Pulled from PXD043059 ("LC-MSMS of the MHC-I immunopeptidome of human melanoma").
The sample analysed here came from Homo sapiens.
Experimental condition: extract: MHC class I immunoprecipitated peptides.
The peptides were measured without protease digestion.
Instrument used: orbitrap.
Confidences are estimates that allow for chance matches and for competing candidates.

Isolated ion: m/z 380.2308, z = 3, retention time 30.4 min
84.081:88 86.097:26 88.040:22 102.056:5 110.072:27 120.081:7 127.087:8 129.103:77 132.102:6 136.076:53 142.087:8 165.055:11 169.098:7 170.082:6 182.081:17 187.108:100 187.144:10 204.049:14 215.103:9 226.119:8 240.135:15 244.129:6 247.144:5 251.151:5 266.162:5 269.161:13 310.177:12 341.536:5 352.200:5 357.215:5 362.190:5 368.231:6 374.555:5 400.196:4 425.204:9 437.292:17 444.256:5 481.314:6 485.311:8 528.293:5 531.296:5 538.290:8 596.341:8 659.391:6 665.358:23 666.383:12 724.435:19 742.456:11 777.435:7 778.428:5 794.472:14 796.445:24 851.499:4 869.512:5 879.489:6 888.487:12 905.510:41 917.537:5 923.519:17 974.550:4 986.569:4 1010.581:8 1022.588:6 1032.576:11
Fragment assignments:
y1 +L 132.102
y2 +H 269.161
y3 +V 368.231
y4 +Y 531.296
y5 +K 659.391
y6 +H 796.445
y8 +TI 1010.581
y2-H2O 251.151
p-NH3+++ 374.555
K-NH3 immonium 84.081
L/I immonium 86.097
H immonium 110.072
Y immonium 136.076
Proposed peptide: KTIHKYVHL
Probability: 99%
Formula: C54H87N15O12 | Theoretical neutral mass: 1137.6659 Da | Intensity explained: 30% | Backbone bonds with an ion: 7 of 8 | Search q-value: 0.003 | Protein: U5 small nuclear ribonucleoprotein 200 kDa helicase (SNRNP200, O75643)